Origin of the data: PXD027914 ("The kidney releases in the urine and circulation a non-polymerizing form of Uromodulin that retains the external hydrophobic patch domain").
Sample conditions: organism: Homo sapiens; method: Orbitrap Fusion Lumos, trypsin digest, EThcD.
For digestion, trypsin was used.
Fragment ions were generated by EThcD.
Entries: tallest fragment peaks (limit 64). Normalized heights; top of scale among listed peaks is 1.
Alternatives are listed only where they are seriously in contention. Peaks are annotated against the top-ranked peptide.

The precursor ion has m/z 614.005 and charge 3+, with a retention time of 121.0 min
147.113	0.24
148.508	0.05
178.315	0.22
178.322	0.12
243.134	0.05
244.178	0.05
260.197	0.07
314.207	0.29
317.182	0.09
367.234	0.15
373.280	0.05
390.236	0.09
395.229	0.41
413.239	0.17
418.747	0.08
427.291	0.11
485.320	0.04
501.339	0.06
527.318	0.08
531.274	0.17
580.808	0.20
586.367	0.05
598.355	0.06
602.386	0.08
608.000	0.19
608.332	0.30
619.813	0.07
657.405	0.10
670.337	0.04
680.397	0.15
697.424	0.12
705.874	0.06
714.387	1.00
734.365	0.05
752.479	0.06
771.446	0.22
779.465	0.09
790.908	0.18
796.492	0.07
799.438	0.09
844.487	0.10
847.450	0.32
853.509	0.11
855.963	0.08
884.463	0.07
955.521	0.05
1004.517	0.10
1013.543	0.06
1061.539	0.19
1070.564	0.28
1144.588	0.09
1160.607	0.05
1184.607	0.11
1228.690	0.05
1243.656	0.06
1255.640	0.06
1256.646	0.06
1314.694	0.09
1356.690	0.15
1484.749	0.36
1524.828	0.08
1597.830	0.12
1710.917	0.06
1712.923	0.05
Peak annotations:
m/z 147.113: y1
m/z 243.134: b2
m/z 244.178: z2
m/z 260.197: y2
m/z 317.182: c3
m/z 367.234: PAVV internal
m/z 373.280: y3
m/z 395.229: b4-H2O
m/z 413.239: b4
m/z 485.320: z4
m/z 501.339: y4
m/z 527.318: c5
m/z 531.274: y10++
m/z 580.808: y11++
m/z 586.367: z5
m/z 598.355: c6
m/z 602.386: y5
m/z 608.000: prec-H2O+++
m/z 608.332: prec-NH3+++
m/z 657.405: z6
m/z 680.397: b7
m/z 697.424: c7
m/z 705.874: y14-NH3++
m/z 714.387: y14++
m/z 771.446: z7
m/z 779.465: b8
m/z 796.492: c8
m/z 799.438: y16++
m/z 844.487: y8
m/z 853.509: c9
m/z 1004.517: y9
m/z 1013.543: c10
m/z 1061.539: y10
m/z 1070.564: c11
m/z 1144.588: z11
m/z 1160.607: y11
m/z 1184.607: c12
m/z 1243.656: z12
m/z 1255.640: c13
m/z 1256.646: c13 isotope
m/z 1314.694: z13
m/z 1356.690: c14
m/z 1484.749: c15
m/z 1524.828: z15
m/z 1597.830: c16
m/z 1710.917: c17
Candidate: ELGIPAVVGC[+57.0215]GNATQLLK - 0.99
Theoretical neutral mass: 1838.9924 Da | Share of listed intensity explained: 77% | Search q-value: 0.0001 | Observed mass: 1838.993 Da | Residues the ladder does not order: E1-L2